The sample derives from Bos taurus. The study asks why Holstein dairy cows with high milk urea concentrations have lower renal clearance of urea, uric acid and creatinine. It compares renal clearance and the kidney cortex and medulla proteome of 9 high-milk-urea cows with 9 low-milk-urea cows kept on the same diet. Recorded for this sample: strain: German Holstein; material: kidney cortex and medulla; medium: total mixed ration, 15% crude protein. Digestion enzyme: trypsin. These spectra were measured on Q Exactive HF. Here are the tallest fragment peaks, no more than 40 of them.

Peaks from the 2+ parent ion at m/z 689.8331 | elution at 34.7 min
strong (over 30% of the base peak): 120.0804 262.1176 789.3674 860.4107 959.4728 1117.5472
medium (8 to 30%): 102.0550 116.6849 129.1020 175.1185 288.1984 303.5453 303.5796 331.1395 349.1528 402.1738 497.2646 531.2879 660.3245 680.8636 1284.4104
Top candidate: FNSAVAEEGGLER (almost certain, 99%)
PTMs: none | Elemental formula: C58H91N17O22 | Error: -0.6 ppm | Backbone bonds with an ion: 8 of 12 | Observed mass: 1377.652 Da | Order not shown by the fragments: F1-N2, G9-E12
Explained peaks: 102.0550: E immonium; 120.0804: F immonium; 175.1185: y1; 262.1176: b2; 331.1395: b3-18; 349.1528: b3; 402.1738: b4-18; 531.2879: y5; 660.3245: y6; 789.3674: y7; 860.4107: y8; 959.4728: y9; 1117.5472: y11